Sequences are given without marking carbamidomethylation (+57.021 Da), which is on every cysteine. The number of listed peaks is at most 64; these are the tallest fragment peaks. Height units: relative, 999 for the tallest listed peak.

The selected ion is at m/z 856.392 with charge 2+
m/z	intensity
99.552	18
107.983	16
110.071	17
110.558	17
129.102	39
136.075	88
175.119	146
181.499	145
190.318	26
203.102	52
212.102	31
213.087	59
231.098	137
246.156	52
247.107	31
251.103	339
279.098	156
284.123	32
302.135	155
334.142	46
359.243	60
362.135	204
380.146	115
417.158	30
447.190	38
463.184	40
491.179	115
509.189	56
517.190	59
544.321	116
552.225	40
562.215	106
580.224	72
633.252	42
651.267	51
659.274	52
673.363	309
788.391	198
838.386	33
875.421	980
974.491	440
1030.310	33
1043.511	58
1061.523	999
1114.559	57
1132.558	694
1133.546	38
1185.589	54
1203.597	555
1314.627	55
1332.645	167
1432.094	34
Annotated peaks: y1 = 175.119, y2 = 246.156, y3 = 359.243, y5 = 544.321, y6 = 673.363, y7 = 788.391, y8 = 875.421, y9 = 974.491, y10 = 1061.523, y11 = 1132.558, y12 = 1203.597, y13 = 1332.645, b2 = 279.098, b3 = 380.146, b4 = 509.189, b5 = 580.224, b6 = 651.267, y10-H2O = 1043.511, y11-H2O = 1114.559, y12-H2O = 1185.589, y13-H2O = 1314.627, b3-H2O = 362.135, b4-H2O = 491.179, b5-H2O = 562.215, b6-H2O = 633.252, a2 = 251.103, internal-TE-CO = 203.102, internal-TE-H2O = 213.087, internal-TE = 231.098, internal-TEA-H2O = 284.123, internal-TEA = 302.135, immonium Y = 136.075
Best candidate: DYTEAASVSDENAIAR
Assignment confidence: 99%
Theoretical neutral mass: 1710.7697 Da
Bond coverage: 13 of 15
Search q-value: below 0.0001
Source protein: START domain-containing protein (TGME49_228130, S8G6G5)
Protein positions: 438-453
Observed mass: 1710.769 Da

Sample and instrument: Sample from Toxoplasma gondii ME49. Digest: trypsin. The instrument in this experiment was Orbitrap Eclipse.